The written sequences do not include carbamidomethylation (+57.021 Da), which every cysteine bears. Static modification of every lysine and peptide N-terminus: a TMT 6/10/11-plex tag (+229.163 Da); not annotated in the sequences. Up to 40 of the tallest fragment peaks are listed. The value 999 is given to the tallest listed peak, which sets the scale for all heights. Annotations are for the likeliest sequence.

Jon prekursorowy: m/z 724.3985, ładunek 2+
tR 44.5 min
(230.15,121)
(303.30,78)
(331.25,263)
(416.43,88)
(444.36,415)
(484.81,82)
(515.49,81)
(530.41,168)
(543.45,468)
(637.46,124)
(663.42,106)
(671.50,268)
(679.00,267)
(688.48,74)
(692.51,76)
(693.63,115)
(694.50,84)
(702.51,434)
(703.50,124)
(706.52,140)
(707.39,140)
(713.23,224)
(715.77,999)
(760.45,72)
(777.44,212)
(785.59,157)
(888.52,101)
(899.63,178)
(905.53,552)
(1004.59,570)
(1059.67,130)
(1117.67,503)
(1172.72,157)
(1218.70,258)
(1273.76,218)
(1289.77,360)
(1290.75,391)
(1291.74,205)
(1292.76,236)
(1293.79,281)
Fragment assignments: 663.42 [y5], 777.44 [y6 +N], 905.53 [y7 +Q], 1004.59 [y8 +V], 1117.67 [y9 +L], 331.25 [b1 +T], 444.36 [b2 +L], 543.45 [b3 +V], 671.50 [b4 +Q], 785.59 [b5 +N], 899.63 [b6 +N], 1059.67 [b7 +C], 1172.72 [b8 +L], 1273.76 [b9 +T], 760.45 [y6-NH3], 888.52 [y7-NH3], 303.30 [a1], 416.43 [a2], 515.49 [a3], 715.77 [precursor-H2O(2+)]
Shortlist:
  TLVQNNCLTR (confidence 99%)
Mods: only the fixed ones
Intensity explained: 59%
Bonds covered: 9 of 9
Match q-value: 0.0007

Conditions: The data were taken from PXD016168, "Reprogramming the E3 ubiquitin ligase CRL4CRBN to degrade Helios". Sample origin: Homo sapiens. Proteolysis was carried out with trypsin. Spectra were recorded on Orbitrap Fusion Lumos using CID fragmentation. Fragment tolerance: 0.5 m/z.